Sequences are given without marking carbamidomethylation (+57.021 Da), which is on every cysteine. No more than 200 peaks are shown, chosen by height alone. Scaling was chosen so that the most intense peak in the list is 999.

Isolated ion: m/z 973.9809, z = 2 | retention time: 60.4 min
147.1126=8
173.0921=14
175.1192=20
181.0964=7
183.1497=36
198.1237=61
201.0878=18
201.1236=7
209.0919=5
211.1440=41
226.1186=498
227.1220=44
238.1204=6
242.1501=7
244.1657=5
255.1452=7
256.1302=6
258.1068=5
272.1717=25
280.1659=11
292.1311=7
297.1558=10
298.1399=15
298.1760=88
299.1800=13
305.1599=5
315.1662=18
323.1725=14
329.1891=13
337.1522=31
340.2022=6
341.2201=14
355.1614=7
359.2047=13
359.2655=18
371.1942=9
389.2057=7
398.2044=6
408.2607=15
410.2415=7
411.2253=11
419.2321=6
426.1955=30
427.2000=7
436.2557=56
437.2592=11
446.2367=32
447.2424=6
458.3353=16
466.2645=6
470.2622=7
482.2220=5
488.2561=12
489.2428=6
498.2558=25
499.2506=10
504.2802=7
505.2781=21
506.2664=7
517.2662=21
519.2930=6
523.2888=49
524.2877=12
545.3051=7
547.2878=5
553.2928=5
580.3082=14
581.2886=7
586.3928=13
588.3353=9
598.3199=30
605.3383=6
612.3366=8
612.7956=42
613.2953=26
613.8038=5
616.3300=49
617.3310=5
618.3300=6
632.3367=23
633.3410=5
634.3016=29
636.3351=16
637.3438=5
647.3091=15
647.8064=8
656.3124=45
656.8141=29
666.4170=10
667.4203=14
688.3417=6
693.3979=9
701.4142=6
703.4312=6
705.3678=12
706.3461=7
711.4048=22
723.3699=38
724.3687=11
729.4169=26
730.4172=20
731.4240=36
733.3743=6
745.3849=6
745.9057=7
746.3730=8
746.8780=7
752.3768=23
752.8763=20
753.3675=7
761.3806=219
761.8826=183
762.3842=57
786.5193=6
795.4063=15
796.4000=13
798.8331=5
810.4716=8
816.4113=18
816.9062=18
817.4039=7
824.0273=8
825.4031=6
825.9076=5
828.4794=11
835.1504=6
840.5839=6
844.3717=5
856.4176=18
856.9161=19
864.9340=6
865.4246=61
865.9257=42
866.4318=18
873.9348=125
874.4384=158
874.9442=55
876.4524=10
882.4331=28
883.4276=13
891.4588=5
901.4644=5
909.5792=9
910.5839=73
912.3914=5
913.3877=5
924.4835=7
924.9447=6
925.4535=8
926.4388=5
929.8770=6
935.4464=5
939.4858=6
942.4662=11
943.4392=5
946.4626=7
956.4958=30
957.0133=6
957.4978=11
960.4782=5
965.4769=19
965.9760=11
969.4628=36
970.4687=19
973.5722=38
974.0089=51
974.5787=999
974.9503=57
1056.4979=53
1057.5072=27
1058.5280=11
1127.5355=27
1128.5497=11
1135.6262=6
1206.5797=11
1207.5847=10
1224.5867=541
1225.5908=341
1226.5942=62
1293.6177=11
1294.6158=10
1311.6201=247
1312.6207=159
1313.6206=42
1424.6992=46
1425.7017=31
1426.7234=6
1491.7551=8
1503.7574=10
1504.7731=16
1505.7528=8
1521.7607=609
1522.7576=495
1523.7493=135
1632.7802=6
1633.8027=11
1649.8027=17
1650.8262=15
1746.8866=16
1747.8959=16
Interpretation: AEPQPLSPASSSYSVSSPR (high)
Modifications: none
Elemental formula: C83H131N23O31
Theoretical neutral mass: 1945.9381 Da
Mass error: +4.7 ppm
Matched intensity: 70%
Source protein: Cyclic AMP-dependent transcription factor ATF-6 alpha (ATF6, P18850)
Peak annotations: 173.0921: a_2 | 175.1192: y_1 | 183.1497: int. PL-CO | 198.1237: int. PQ-CO | 201.0878: b_2 | 201.1236: int. LS | 211.1440: int. PL | 226.1186: int. PQ | 227.1220: int. PQ 13C | 238.1204: int. SPA-H2O | 255.1452: y_2-NH3 | 256.1302: int. SPA | 272.1717: y_2 | 280.1659: int. PLS-H2O | 298.1399: b_3 | 298.1760: int. PLS | 299.1800: int. PLS 13C | 323.1725: int. PQP | 337.1522: int. EPQ-H2O | 355.1614: int. EPQ | 359.2047: y_3 | 371.1942: int. VSSP | 398.2044: a_4 | 426.1955: b_4 | 427.2000: b_4 13C | 436.2557: int. PQPL | 437.2592: int. PQPL 13C | 446.2367: y_4 | 447.2424: y_4 13C | 466.2645: int. PLSPA | 523.2888: int. PQPLS | 524.2877: int. PQPLS 13C | 545.3051: y_5 | 612.7956: y_12²⁺ | 613.2953: y_12²⁺ 13C | 618.3300: b_6-H2O | 632.3367: y_6 | 633.3410: y_6 13C | 636.3351: b_6 | 637.3438: b_6 13C | 647.3091: y_13-H2O²⁺ | 647.8064: y_13-H2O²⁺ 13C | 656.3124: y_13²⁺ | 656.8141: y_13²⁺ 13C | 706.3461: b_7-NH3 | 723.3699: b_7 | 724.3687: b_7 13C | 752.3768: y_15-H2O²⁺ | 752.8763: y_15-H2O²⁺ 13C | 761.3806: y_15²⁺ | 761.8826: y_15²⁺ 13C | 762.3842: y_15²⁺ 13C2 | 795.4063: y_7 | 816.4113: y_16-H2O²⁺ | 816.9062: y_16-H2O²⁺ 13C | 817.4039: y_16-H2O²⁺ 13C2 | 825.4031: y_16²⁺ | 825.9076: y_16²⁺ 13C | 864.9340: y_17-H2O²⁺ | 865.4246: y_17-NH3²⁺ | 865.9257: y_17-NH3²⁺ 13C | 866.4318: y_17-NH3²⁺ 13C2 | 873.9348: y_17²⁺ | 874.4384: b_9-NH3 | 882.4331: y_8 | 891.4588: b_9 | 960.4782: b_10-H2O | 969.4628: y_9 | 970.4687: y_9 13C | 1056.4979: y_10 | 1057.5072: y_10 13C | 1127.5355: y_11 | 1206.5797: y_12-H2O | 1207.5847: y_12-H2O 13C | 1224.5867: y_12 | 1225.5908: y_12 13C | 1226.5942: y_12 13C2 | 1293.6177: y_13-H2O | 1294.6158: y_13-H2O 13C | 1311.6201: y_13 | 1312.6207: y_13 13C | 1313.6206: y_13 13C2 | 1424.6992: y_14 | 1425.7017: y_14 13C | 1503.7574: y_15-H2O | 1504.7731: y_15-H2O 13C | 1521.7607: y_15 | 1522.7576: y_15 13C | 1523.7493: y_15 13C2 | 1632.7802: y_16-NH3 | 1649.8027: y_16

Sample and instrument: The sample derives from Homo sapiens. The study examines how H3.3K27M oncohistones drive CREB5/ID1 expression to sustain stem-like states in diffuse intrinsic pontine glioma (DIPG) cells, and how CREB5 works with the chromatin remodeler BRG1. This dataset is an anti-Flag immunoprecipitation mass spectrometry experiment in DIPG cells, comparing a Flag-tagged bait with an empty vector control. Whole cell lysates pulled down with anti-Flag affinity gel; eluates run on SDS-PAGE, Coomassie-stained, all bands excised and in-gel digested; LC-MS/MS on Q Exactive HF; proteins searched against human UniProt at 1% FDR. The protein sample was treated with trypsin for digestion. Instrument: Q Exactive HF (fragmentation by HCD).